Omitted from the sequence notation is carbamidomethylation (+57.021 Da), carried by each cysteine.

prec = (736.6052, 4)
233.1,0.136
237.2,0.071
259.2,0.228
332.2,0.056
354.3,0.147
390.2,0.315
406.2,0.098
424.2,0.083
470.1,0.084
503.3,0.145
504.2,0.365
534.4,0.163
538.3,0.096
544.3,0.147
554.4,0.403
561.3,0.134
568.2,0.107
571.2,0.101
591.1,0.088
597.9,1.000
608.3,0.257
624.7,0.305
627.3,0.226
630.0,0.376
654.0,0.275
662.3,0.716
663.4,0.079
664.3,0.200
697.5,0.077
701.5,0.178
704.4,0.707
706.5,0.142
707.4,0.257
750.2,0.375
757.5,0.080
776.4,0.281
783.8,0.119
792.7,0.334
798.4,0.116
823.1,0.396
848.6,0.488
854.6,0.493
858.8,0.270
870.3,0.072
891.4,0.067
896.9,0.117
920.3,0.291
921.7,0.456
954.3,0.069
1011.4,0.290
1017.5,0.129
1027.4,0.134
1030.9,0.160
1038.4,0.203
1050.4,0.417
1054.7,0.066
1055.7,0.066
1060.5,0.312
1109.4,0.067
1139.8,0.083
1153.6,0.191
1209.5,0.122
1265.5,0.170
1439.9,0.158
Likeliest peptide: TMVVHEKPDDLGRGGN(deam)EESTKTGNAGSR
Match confidence: favoured, 80%
Other candidates: TMVVHEKPDDLGRGGNEESTKTGNAGSR selected as M+1 (outside chance, 10%)
Protein match: Superoxide dismutase [Cu-Zn] (SOD1, P04178)
Measured neutral mass: 2942.392 Da
Assignments under the best match: 233.1 (b2); 332.2 (b3); 390.2 (y4); 504.2 (y5); 544.3 (y6-NH3); 561.3 (y6); 568.2 (b5); 597.9 (y18+++); 662.3 (y7); 663.4 (y7 isotope); 697.5 (b6); 750.2 (y22+++); 792.7 (y23+++); 854.6 (b16++); 891.4 (y9); 896.9 (y18++); 954.3 (y19++); 1011.4 (y20++); 1027.4 (b19++); 1060.5 (y21++); 1265.5 (b11)

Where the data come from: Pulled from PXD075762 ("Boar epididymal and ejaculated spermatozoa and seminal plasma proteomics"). The specimen is from Sus scrofa domesticus. Recorded for this sample: strain: Pietrain; material: epididymal spermatozoa; health: mature fertile; fraction: gel band 17; extract: SDS extraction, SDS-PAGE in-gel tryptic digest. Cleavage enzyme: trypsin. Instrument used: LTQ Orbitrap Velos. Fragmentation used: CID. Fragments were measured at unit resolution, so match them within 0.5 m/z.